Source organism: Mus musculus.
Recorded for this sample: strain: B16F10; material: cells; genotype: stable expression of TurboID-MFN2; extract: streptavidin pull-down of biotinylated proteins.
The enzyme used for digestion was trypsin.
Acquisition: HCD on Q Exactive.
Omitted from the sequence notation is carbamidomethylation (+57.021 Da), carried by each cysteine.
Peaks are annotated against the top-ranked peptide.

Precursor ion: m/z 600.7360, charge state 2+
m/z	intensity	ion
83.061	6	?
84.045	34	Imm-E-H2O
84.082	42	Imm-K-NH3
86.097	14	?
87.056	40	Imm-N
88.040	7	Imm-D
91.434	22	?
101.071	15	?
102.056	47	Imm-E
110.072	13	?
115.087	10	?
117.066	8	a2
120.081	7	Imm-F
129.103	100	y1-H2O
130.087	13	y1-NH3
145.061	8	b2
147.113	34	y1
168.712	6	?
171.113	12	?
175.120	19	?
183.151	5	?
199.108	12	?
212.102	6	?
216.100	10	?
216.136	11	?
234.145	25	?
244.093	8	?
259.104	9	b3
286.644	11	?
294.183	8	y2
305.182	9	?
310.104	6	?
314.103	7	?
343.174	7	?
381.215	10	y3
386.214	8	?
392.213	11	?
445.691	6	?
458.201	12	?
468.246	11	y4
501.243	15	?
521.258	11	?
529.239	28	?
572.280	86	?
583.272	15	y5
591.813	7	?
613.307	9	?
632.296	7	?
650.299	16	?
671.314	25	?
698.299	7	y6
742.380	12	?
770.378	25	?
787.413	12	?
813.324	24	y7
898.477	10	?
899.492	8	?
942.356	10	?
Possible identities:
1. SGNEDDDSSFK (confidence 99%)
PTMs: none; Formula: C47H69N13O24; Theoretical neutral mass: 1199.4578 Da; Intensity explained: 44%; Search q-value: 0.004; Protein match: Eukaryotic translation initiation factor 5B (Eif5b, Q05D44); Protein positions: 215-225; Species: Mus musculus; Measured neutral mass: 1199.457 Da